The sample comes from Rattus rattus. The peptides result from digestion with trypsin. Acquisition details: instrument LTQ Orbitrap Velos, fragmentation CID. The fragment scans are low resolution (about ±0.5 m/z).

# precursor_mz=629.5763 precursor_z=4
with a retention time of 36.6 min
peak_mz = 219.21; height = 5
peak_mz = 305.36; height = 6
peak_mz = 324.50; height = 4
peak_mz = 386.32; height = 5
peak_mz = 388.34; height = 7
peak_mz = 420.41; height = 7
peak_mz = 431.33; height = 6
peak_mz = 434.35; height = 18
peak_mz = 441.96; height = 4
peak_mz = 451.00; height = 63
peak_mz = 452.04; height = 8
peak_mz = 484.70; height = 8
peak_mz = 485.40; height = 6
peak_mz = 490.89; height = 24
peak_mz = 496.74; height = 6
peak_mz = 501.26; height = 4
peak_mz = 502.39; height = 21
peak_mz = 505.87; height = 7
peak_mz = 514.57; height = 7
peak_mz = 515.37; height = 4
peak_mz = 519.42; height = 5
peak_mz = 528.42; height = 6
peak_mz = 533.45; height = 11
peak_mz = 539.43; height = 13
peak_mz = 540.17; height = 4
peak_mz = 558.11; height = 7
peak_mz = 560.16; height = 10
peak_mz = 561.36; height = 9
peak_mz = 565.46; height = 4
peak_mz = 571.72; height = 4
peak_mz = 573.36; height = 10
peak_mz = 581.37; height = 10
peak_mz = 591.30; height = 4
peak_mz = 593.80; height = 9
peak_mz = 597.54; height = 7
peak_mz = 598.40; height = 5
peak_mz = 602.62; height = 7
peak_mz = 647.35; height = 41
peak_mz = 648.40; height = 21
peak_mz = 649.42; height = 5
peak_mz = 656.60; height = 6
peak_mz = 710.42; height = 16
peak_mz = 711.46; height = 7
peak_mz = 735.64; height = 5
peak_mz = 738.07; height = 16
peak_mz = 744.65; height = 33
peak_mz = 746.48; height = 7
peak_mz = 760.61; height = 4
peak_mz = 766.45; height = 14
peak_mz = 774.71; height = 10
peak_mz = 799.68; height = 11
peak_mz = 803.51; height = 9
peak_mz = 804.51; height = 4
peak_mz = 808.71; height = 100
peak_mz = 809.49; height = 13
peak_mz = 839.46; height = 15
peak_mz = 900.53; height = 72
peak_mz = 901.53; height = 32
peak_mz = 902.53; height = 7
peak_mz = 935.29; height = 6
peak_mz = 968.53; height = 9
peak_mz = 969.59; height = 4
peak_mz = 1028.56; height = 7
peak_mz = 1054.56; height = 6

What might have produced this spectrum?
(itraq8)-EFEEESK(itraq8)QPGVSEQQR, 99%

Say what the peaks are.
431.33 y3, 434.35 b1, 451.00 y8++, 581.37 b2, 647.35 y5, 648.40 y5 isotope, 710.42 b3, 711.46 b3 isotope, 744.65 b7++, 746.48 y6, 774.71 y11++, 799.68 b8-H2O++, 803.51 y7, 804.51 y7 isotope, 808.71 b8++, 839.46 b4, 900.53 y8, 901.53 y8 isotope, 935.29 b11++, 968.53 b5, 1028.56 y9

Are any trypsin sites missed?
The count is 1, after K7.

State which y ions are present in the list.
y3, y5, y6, y7, y8, y9 and y11.

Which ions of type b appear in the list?
b1, b2, b3, b4, b5, b7, b8 and b11.

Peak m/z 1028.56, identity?
m/z 1028.56 is due to y9, that is, the last 9 residues (QPGVSEQQR), charge 1+.